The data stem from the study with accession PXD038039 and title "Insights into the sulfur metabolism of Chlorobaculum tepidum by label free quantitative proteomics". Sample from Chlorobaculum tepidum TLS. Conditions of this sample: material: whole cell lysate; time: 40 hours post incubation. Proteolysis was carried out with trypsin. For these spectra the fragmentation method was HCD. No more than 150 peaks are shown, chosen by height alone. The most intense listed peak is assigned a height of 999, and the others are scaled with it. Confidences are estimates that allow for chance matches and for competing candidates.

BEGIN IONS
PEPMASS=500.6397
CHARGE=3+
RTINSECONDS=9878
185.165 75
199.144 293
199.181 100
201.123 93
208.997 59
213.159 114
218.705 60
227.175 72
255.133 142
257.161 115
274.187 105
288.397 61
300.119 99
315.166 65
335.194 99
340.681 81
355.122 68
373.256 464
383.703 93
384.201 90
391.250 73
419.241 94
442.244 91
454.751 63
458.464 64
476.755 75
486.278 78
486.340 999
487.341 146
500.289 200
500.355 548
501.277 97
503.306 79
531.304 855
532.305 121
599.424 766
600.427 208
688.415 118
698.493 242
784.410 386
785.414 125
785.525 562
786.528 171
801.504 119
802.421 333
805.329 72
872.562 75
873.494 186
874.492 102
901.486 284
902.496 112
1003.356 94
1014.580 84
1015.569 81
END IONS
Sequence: LRFNPSSVLLVVR (99%)
Modifications: none | Molecular formula: C69H118N20O17 | Matched intensity: 72% | Bonds covered: 8 of 12 | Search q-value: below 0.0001 | Source protein: Shikimate dehydrogenase (NADP(+)) (aroE, Q8KBH8) | Residues: 146-158 | Taxon: Chlorobaculum tepidum
Fragment ions: 185.165 -> int VL-CO, 199.144 -> int VV, 199.181 -> int LL-CO, 213.159 -> int VL, 227.175 -> int LL, 257.161 -> y2-NH3, 274.187 -> y2, 373.256 -> y3, 442.244 -> b8-H2O^2, 486.340 -> y4, 487.341 -> y4+i, 503.306 -> a4, 531.304 -> b4, 532.305 -> b4+i, 599.424 -> y5, 600.427 -> y5+i, 698.493 -> y6, 784.410 -> b7-H2O, 785.414 -> b7-H2O+i, 785.525 -> y7, 786.528 -> y7+i, 802.421 -> b7, 872.562 -> y8, 873.494 -> a8, 874.492 -> a8+i, 901.486 -> b8, 902.496 -> b8+i, 1014.580 -> b9